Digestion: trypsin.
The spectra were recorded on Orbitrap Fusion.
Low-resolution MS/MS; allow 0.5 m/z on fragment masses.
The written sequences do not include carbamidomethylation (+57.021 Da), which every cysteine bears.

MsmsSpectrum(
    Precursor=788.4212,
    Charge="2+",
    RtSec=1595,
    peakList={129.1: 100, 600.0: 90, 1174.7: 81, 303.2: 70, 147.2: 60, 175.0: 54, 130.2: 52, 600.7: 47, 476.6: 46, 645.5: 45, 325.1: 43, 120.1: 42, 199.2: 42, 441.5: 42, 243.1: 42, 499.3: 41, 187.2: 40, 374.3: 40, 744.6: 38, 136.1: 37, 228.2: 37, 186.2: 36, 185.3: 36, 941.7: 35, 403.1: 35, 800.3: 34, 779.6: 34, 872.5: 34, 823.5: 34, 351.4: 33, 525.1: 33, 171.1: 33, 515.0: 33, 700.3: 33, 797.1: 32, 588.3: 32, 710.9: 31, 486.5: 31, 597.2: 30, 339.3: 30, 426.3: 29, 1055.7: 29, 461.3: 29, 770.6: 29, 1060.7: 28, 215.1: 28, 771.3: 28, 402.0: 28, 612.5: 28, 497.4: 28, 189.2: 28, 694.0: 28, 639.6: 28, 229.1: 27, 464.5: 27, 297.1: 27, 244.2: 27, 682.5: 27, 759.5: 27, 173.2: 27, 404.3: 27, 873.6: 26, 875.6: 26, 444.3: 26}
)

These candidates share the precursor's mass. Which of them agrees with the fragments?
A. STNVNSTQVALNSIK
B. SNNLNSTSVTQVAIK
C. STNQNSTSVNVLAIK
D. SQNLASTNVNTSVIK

Result: A, STNVNSTQVALNSIK. In terms of matched b and y ions, the counts are 12 for A, 2 for B, 6 for C and 2 for D.

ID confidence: near certain
Matched peaks:
  147.2 y1
  171.1 b2-H2O
  189.2 b2
  303.2 b3
  374.3 a4
  444.3 y4-NH3
  461.3 y4
  645.5 y6
  744.6 y7
  779.6 parent-H2O++
  872.5 y8
  1060.7 y10
  1174.7 y11